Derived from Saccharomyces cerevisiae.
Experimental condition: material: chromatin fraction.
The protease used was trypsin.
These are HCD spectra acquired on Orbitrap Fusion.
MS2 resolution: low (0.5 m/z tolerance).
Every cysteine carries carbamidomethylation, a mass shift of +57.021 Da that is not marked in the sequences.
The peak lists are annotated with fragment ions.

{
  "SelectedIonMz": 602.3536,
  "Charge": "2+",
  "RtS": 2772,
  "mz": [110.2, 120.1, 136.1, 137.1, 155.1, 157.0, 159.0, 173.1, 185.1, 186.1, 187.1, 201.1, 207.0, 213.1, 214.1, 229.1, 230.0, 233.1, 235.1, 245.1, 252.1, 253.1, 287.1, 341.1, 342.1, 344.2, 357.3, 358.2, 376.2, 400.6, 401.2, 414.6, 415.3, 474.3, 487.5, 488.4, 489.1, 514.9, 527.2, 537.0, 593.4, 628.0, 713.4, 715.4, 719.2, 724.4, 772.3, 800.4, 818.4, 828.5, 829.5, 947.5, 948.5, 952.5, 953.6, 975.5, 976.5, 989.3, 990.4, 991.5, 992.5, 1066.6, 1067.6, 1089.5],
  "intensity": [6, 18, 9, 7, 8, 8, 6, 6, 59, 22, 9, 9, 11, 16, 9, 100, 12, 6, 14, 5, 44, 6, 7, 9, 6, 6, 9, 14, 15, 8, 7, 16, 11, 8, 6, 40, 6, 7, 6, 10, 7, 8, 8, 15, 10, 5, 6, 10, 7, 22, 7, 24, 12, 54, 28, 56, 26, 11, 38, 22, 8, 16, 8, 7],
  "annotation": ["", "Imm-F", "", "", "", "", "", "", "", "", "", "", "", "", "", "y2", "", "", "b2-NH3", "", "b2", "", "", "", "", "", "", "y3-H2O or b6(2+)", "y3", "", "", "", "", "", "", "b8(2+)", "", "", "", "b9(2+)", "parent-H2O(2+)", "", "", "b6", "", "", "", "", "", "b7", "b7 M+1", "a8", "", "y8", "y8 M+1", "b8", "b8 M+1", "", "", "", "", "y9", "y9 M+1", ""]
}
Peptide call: HNPRPIIFPL
Conf.: very strong, 99%
Elemental formula: C58H90N16O12 | Calculated monoisotopic mass: 1202.6924 Da | Mass error: +0.2 ppm | Cleavages seen: 6 of 9 | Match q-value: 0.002 | Organism: Saccharomyces cerevisiae | Measured neutral mass: 1202.693 Da | Stretches of unproven order: P3-I6